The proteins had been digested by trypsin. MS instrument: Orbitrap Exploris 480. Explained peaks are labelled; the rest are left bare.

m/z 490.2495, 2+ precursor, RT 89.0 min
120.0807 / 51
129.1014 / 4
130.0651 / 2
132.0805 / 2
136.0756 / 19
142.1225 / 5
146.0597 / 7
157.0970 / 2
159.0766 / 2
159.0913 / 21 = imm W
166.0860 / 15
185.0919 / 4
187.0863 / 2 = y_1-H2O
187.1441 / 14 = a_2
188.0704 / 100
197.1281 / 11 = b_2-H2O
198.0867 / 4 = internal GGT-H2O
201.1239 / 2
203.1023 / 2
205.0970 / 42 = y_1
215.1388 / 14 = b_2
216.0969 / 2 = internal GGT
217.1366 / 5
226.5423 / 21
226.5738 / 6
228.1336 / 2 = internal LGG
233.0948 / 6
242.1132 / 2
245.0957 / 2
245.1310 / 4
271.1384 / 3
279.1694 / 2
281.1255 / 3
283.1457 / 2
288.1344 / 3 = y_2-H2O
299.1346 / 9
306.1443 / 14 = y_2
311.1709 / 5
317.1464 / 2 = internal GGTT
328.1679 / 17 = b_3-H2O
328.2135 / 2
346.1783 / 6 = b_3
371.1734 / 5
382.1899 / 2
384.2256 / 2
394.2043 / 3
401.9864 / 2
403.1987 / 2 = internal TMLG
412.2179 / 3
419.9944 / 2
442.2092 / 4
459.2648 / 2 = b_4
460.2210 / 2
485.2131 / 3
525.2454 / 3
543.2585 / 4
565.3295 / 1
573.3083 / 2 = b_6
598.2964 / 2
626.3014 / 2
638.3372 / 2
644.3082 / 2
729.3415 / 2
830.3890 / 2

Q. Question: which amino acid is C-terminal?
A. Tryptophan (W).

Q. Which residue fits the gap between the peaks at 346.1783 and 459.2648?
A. The gap equals 113.0865 and corresponds to leucine or isoleucine (L/I), which has a residue mass of 113.0841.

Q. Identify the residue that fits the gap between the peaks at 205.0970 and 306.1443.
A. Peak-to-peak difference 101.0473; matches threonine (T), residue mass 101.0477.

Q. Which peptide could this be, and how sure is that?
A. ITMLGGTTW
Probability correct: 99%

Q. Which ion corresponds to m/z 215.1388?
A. The peak at m/z 215.1388 is assigned to b_2, which represents the first 2 residues (IT), charge 1+.

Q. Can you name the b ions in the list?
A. b2, b3, b4 and b6.